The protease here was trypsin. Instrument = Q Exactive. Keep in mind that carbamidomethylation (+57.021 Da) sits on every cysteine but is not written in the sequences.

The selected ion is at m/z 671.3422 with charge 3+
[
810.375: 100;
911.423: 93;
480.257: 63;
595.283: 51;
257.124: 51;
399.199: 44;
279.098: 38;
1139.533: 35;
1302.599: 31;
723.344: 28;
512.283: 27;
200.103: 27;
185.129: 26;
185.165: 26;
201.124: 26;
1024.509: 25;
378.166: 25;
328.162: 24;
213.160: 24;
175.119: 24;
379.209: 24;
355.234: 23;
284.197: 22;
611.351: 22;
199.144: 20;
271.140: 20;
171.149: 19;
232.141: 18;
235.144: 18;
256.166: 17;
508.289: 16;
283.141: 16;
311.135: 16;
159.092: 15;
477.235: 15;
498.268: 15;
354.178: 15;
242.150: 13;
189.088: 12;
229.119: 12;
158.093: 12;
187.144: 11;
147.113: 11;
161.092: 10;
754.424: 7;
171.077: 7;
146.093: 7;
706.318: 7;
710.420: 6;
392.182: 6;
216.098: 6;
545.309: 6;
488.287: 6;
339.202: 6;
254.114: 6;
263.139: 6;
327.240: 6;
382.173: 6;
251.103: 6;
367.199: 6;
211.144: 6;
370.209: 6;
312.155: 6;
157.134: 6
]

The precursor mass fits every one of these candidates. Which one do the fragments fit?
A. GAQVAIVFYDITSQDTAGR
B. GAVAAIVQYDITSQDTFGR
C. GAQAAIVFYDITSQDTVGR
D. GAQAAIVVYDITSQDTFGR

Option D. Matched b and y ions per candidate: 3 for A, 13 for B, 7 for C and 17 for D.

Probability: 0.99
Assignments: 175.12 (y1+), 232.14 (y2+), 379.21 (y3+), 480.26 (y4+), 595.28 (y5+), 723.34 (y6+), 810.38 (y7+), 911.42 (y8+), 1024.51 (y9+), 1139.53 (y10+), 1302.60 (y11+), 257.12 (b3+), 328.16 (b4+), 399.20 (b5+), 512.28 (b6+), 611.35 (b7+), 710.42 (b8+), 158.09 (y1-NH3+), 706.32 (y6-NH3+), 311.14 (b4-NH3+), 382.17 (b5-NH3+), 157.13 (int(AI-CO)), 161.09 (int(TS-CO)), 171.08 (int(TS-H2O)), 171.15 (int(VV-CO)), 185.13 (int(AI)), 185.17 (int(IV-CO)), 189.09 (int(TS)), 199.14 (int(VV)), 200.10 (int(AQ)), 201.12 (int(DI-CO)), 213.16 (int(IV)), 216.10 (int(SQ)), 229.12 (int(DI)), 235.14 (int(VY-CO)), 251.10 (int(YD-CO)), 256.17 (int(AAI)), 263.14 (int(VY)), 271.14 (int(AQA)), 279.10 (int(YD)), 284.20 (int(AIV)), 355.23 (int(AAIV)), 378.17 (int(VYD)), 392.18 (int(YDI)), 477.24 (int(VVYD))